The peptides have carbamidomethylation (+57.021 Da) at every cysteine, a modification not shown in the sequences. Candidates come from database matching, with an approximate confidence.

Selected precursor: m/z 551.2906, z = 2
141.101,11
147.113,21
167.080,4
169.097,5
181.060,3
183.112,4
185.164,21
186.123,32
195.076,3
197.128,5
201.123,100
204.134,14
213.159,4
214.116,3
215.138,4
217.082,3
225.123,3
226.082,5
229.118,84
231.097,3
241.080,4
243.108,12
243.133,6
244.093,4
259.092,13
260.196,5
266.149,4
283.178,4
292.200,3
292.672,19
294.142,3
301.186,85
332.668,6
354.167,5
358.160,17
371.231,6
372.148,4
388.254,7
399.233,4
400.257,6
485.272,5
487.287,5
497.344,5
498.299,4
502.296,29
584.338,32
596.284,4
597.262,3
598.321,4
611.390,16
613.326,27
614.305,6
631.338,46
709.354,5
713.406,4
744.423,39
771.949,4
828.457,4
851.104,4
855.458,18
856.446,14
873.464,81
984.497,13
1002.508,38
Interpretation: VEELENQLK
Conf.: 99%
Chemical formula: C47H80N12O18
Share of listed intensity explained: 64%
Protein match: Microtubule-binding protein (B9G79_12885, A0A1Z3NAC3)
Protein positions: 60-68
Protein's organism: Bdellovibrio bacteriovorus
Neutral mass: 1100.567 Da
Residues whose order the peaks leave open: none
Marked peaks: 147.11 -> y1, 260.20 -> y2, 388.25 -> y3, 502.30 -> y4, 631.34 -> y5, 744.42 -> y6, 873.46 -> y7, 1002.51 -> y8, 229.12 -> b2, 358.16 -> b3, 371.23 -> y3-NH3, 485.27 -> y4-NH3, 613.33 -> y5-H2O, 855.46 -> y7-H2O, 856.45 -> y7-NH3, 984.50 -> y8-H2O, 201.12 -> a2, 215.14 -> internal EL-CO, 225.12 -> internal EL-H2O, 226.08 -> internal EN-H2O, 231.10 -> internal EE-CO, 241.08 -> internal EE-H2O, 243.11 -> internal NQ, 243.13 -> internal EL, 244.09 -> internal EN, 259.09 -> internal EE, 372.15 -> internal ENQ

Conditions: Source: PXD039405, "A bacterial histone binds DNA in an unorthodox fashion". Recorded for this sample: organism: Bdellovibrio bacteriovorus; material: cells; extract: whole cell extract; method: Q Exactive, HCD, 120 min gradient. Digestion: trypsin. The experiment used HCD for fragmentation.